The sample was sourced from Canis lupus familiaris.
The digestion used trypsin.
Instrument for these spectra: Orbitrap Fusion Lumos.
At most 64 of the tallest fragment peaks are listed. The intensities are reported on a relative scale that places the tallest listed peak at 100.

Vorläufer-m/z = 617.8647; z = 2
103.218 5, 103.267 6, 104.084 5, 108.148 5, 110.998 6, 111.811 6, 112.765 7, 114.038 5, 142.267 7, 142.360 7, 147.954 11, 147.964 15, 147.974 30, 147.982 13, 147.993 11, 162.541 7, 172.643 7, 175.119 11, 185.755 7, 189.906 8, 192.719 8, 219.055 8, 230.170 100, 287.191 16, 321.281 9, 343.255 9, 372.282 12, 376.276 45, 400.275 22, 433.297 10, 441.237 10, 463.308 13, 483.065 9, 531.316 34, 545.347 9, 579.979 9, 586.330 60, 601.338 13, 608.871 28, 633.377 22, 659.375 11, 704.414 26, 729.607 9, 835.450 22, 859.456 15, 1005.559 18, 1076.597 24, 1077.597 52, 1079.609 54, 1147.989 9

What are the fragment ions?
y1+ = 376.28 | y4+ = 633.38 | y5+ = 704.41 | y6+ = 835.45 | b1+ = 287.19 | b2+ = 400.28 | b3+ = 531.32 | b5+ = 659.38 | b7+ = 859.46 | a2+ = 372.28 | cleaved tag = 230.17

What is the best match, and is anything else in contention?
[TMT6plex]-GLMAGAEK[TMT6plex]
Reliability: firm, 98%

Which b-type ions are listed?
b1, b2, b3, b5 and b7.

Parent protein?
Antiviral innate immune response receptor RIG-I (RIGI, A0A8C0QM78), residues 147 to 154 (other genes whose proteins hold it: 1).

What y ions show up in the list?
y1, y4, y5 and y6.